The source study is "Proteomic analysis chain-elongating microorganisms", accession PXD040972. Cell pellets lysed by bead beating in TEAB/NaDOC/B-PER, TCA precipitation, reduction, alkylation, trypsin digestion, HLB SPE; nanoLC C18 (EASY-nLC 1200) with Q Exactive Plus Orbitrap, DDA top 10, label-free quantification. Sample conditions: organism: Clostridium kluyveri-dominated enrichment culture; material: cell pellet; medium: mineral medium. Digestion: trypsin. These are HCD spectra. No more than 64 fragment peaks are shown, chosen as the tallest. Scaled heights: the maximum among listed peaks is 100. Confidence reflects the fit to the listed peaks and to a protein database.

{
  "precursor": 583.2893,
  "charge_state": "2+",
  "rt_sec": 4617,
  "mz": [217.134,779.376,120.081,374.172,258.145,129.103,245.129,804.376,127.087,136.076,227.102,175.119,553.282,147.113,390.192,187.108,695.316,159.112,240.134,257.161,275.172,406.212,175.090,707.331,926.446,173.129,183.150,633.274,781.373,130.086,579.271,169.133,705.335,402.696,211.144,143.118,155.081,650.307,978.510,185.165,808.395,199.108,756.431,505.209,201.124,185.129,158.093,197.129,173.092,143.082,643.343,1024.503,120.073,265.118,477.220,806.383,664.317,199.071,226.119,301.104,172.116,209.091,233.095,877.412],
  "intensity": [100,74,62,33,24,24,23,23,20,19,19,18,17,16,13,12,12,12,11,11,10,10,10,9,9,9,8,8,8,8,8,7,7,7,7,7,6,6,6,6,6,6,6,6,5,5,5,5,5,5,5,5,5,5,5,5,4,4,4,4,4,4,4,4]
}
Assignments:
120.081	imm F
129.103	y1-H2O
130.086	y1-NH3
143.082	b2
147.113	y1
240.134	b3
257.161	y2-H2O
258.145	y2-NH3
275.172	y2
374.172	int. FPE
390.192	y6++
406.212	y3
505.209	int. PEFM
553.282	y4
633.274	int. PEFMQ
664.317	y5-H2O
779.376	y6
926.446	y7
Best candidate: AAPFPEFMQK (0.99)
PTMs: none | Explained intensity: 42% | Backbone bonds with an ion: 7 of 9 | Neutral mass: 1164.564 Da | Stretches of unproven order: P5-E6